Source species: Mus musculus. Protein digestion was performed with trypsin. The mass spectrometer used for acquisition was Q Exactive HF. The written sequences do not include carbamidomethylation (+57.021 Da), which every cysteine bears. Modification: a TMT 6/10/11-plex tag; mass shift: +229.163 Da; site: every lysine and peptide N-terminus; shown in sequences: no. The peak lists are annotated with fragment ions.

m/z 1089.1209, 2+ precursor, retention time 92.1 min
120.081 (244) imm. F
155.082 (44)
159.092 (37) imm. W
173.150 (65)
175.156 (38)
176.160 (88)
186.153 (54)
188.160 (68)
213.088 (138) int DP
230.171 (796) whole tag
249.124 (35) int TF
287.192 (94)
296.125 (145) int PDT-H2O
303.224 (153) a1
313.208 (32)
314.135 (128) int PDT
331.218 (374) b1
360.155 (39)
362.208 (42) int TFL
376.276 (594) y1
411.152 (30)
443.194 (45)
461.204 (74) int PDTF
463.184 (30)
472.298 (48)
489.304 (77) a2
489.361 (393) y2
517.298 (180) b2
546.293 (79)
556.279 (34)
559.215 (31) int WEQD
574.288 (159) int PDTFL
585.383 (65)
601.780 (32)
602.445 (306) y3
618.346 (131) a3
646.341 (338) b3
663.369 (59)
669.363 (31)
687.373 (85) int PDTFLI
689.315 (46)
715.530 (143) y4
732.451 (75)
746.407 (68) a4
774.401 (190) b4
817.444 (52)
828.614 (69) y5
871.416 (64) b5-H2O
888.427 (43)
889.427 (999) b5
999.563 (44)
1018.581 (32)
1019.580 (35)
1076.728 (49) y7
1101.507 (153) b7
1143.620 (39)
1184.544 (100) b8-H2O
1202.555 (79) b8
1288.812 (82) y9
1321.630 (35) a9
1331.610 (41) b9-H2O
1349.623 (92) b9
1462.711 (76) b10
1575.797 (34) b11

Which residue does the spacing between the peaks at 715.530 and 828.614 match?
gap=113.084; residue=leucine or isoleucine (L/I); residue mass=113.084

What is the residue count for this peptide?
The peptide is 14 residues long.

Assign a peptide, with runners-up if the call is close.
TWEQDPDTFLIIIK (firm, 99%)

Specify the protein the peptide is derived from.
3-hydroxyisobutyryl-CoA hydrolase, mitochondrial (Hibch, Q8QZS1), residues 73 to 86.

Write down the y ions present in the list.
y1, y2, y3, y4, y5, y7 and y9.